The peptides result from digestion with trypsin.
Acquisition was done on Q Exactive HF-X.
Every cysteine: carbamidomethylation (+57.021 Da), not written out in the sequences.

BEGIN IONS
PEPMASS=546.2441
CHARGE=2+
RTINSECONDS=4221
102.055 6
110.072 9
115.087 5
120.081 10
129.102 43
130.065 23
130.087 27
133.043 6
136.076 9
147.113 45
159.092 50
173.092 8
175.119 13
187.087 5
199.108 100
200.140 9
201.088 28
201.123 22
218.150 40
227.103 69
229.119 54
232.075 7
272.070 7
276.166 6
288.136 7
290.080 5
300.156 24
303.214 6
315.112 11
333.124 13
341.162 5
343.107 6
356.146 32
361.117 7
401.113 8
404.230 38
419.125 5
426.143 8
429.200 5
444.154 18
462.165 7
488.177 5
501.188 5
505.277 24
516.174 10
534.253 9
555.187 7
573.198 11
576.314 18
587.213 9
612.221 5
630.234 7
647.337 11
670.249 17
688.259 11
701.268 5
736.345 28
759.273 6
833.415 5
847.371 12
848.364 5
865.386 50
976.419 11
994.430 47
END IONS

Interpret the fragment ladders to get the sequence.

The precursor appears at m/z 546.2441 with charge 2+; its neutral mass is 1090.474 Da.

Reading the y ions from the C-terminus, with water plus a proton (19.018) as the start:
y1 147.113: +128.095 = K
y2 218.150: +71.037 = A
y3 404.230: +186.080 = W
y4 505.277: +101.047 = T
y5 576.314: +71.037 = A
y6 736.345: +160.031 = C(+57.02)
y7 865.386: +129.041 = E
y8 994.430: +129.044 = E
End of the y ladder to MH+: 97.05 = P

Reading from the N-terminal end, the b series starts at a proton (1.007):
b2 227.103: +226.096 = a gap that fits E + P (order open)
b3 356.146: +129.043 = E
b4 516.174: +160.028 = C(+57.02)
b5 587.213: +71.039 = A
b6 688.259: +101.046 = T
Between the last b ion and the whole peptide (MH+ - H2O): 385.21 = a gap that this step does not resolve

The sequence assigned to this spectrum is PEECATWAK, and its computed mass is 1090.475 Da.

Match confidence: high, 99%
Annotation: immonium E = 102.06; y(1)-18 = 129.10; y(1)-17 = 130.09; immonium C(cam) = 133.04; y(1) = 147.11; immonium W = 159.09; internal AT = 173.09; a(2) = 199.11; y(2)-18 = 200.14; y(2)-17 = 201.12; y(2) = 218.15; b(2) = 227.10; internal CA = 232.08; internal EC-18 = 272.07; internal TW = 288.14; internal EC = 290.08; internal CAT-18 = 315.11; internal CAT = 333.12; internal ECA-18 = 343.11; b(3) = 356.15; internal ECA = 361.12; internal EEC-18 = 401.11; y(3) = 404.23; internal EEC = 419.13; internal ECAT = 462.17; a(4) = 488.18; y(4) = 505.28; b(4) = 516.17; y(5) = 576.31; b(5) = 587.21; b(6)-18 = 670.25; b(6) = 688.26; y(6) = 736.35; y(7)-18 = 847.37; y(7)-17 = 848.36; y(7) = 865.39; y(8)-18 = 976.42; y(8) = 994.43